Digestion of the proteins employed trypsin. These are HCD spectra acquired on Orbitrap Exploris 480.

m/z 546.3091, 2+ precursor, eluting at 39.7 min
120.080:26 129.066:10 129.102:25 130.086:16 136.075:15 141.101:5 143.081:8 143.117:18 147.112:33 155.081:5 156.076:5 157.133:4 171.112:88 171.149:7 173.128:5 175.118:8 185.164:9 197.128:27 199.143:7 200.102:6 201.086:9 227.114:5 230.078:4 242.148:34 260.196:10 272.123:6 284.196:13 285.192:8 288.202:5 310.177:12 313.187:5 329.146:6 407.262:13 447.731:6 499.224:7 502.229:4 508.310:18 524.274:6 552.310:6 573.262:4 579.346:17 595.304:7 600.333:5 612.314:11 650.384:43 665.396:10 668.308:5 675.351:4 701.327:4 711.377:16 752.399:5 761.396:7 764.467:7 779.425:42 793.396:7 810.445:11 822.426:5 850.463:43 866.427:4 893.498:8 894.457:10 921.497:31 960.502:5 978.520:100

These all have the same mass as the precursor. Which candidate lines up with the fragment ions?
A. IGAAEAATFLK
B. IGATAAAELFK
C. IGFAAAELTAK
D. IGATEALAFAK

Option A. Count the b and y ions that match: 13 for A, 7 for B, 4 for C and 6 for D.

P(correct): 0.99
Matched peaks:
imm(F): 120.080
internal-GA: 129.066
y1-H2O: 129.102
y1-NH3: 130.086
internal-AA: 143.081
a2: 143.117
y1: 147.112
b2: 171.112
internal-GAA: 200.102
internal-AE: 201.086
b3: 242.148
y2: 260.196
internal-AAE: 272.123
a4: 285.192
b4: 313.187
internal-GAAE: 329.146
y3: 407.262
y4: 508.310
y5: 579.346
y6: 650.384
y7: 779.425
y8: 850.463
y9: 921.497
y10-H2O: 960.502
y10: 978.520